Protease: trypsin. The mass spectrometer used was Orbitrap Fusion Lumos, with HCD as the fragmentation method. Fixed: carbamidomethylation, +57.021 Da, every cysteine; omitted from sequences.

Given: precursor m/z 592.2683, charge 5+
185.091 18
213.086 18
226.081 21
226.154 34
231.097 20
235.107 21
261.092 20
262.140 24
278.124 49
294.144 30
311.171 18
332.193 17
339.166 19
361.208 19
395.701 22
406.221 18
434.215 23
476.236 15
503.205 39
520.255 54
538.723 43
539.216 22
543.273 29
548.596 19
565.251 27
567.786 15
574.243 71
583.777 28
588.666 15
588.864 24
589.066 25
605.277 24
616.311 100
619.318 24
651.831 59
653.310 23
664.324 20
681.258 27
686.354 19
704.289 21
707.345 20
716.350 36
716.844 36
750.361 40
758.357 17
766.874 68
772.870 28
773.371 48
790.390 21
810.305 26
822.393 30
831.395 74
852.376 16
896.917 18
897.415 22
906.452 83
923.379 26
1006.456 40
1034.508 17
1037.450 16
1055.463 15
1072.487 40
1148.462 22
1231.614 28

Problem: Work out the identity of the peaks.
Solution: 213.086 -> ET-H2O internal, 226.081 -> b2-NH3, 226.154 -> PK internal, 231.097 -> ET internal, 261.092 -> ME internal, 262.140 -> y2, 339.166 -> b3-NH3, 361.208 -> y3, 395.701 -> y7^2, 476.236 -> y4, 503.205 -> b9-H2O^2, 538.723 -> b10-H2O^2, 539.216 -> b10-NH3^2, 567.786 -> y10^2, 574.243 -> b11-H2O^2, 588.666 -> precursor-H2O^5, 588.864 -> precursor-NH3^5, 589.066 -> precursor-NH3^5 M+1, 605.277 -> y5, 616.311 -> y11^2, 651.831 -> y12^2, 704.289 -> b13-H2O^2, 707.345 -> y13-H2O^2, 716.350 -> y13^2, 758.357 -> y14-NH3^2, 766.874 -> y14^2, 773.371 -> y7-NH3, 790.390 -> y7, 822.393 -> y15-H2O^2, 831.395 -> y15^2, 896.917 -> y16^2, 897.415 -> y16^2 M+1, 1006.456 -> y9, 1148.462 -> b11-NH3, 1231.614 -> y11

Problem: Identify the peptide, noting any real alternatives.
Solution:
  QNLEGDHNDAAMETEAPKSEGKEDVDK (confident, 99%)

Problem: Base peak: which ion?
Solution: For m/z 616.311, the assignment is y11^2: the last 11 residues (PKSEGKEDVDK), charge 2+.